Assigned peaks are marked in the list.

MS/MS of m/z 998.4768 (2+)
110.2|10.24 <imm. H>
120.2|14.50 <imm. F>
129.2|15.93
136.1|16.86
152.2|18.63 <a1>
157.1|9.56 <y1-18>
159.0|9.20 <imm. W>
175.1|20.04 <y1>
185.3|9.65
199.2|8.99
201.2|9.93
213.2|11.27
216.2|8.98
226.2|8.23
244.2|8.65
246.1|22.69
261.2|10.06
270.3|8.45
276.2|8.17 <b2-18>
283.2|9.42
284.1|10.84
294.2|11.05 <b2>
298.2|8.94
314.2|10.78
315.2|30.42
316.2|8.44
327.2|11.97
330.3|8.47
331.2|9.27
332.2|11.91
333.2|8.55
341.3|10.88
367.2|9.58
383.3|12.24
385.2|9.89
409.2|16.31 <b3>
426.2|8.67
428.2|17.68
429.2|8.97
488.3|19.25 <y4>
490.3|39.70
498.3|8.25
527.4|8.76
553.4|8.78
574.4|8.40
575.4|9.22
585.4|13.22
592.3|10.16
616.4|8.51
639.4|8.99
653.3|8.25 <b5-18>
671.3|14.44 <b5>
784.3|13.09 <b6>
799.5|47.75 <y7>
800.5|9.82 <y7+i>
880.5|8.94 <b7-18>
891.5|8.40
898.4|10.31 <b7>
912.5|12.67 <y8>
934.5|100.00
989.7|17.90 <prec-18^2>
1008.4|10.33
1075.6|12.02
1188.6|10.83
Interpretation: [+42.0106]-HNDFDLNWIPVDAIER
Assignment confidence: 0.85
Modified residues: acetylation on the N-terminus
Molecular formula: C90H130N24O28
Monoisotopic mass: 1994.9486 Da
Backbone bonds with an ion: 9 of 15
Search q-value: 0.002
Measured neutral mass: 1994.939 Da
Order taken from the database: H1-N2, F4-D5, P10-D12, A13-E15

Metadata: Taxonomy: Salmonella phage SPN3US. The sample: material: cells; medium: M9CA medium with glucose. Cleavage enzyme: trypsin. The instrument used was Orbitrap Fusion Lumos. MS2 resolution: low (0.5 m/z tolerance).